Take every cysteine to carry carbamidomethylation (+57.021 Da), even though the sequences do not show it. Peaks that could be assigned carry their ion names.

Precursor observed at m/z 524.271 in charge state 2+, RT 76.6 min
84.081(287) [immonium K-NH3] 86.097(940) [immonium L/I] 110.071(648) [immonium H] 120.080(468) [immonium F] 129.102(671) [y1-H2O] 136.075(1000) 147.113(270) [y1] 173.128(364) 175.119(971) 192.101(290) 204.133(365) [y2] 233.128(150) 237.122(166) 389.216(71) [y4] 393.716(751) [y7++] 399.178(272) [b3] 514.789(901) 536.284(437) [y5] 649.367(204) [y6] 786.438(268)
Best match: FNHLFGQGK (0.99)
Modified residues: none | Chemical formula: C49H70N14O12 | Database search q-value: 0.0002 | From protein: Tryptophan--tRNA ligase (trpS, Q88NA1) | Position in protein: 172-180 | Measured neutral mass: 1046.527 Da

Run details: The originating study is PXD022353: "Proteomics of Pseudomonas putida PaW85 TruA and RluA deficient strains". The material is from Pseudomonas putida KT2440. Conditions of this sample: strain: PaW85 (KT2440 isogenic); material: whole cells; genotype: truA deletion; medium: M9 glucose + casamino acids; time: mid-log phase. Protease: trypsin. Data were collected on LTQ Orbitrap XL.